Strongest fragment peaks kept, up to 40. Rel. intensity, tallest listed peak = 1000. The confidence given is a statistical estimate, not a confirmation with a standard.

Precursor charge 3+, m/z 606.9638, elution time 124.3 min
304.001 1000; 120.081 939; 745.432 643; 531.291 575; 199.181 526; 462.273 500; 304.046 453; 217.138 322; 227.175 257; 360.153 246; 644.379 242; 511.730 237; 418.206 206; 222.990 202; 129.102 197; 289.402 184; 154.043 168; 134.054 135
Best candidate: MIDYQFFETLLNER, 90%
Modifications: none | Chemical formula: C83H123N19O25S | Bond coverage: 5 of 13 | Order not shown by the fragments: M1-D3, Y4-E8, N12-R14
Assigned peaks: 120.081 is Imm-F; 199.181 is internal LL-CO; 217.138 is a2; 227.175 is internal LL; 360.153 is b3; 418.206 is y3; 531.291 is y4; 644.379 is y5; 745.432 is y6

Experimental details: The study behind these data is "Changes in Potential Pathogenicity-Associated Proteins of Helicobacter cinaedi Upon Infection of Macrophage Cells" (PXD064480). The sample originates from Helicobacter cinaedi CCUG 18818 = ATCC BAA-847. Sample details: strain: ATCC BAA-847. Peptides were produced with trypsin as the protease. Acquisition was done on Q Exactive HF.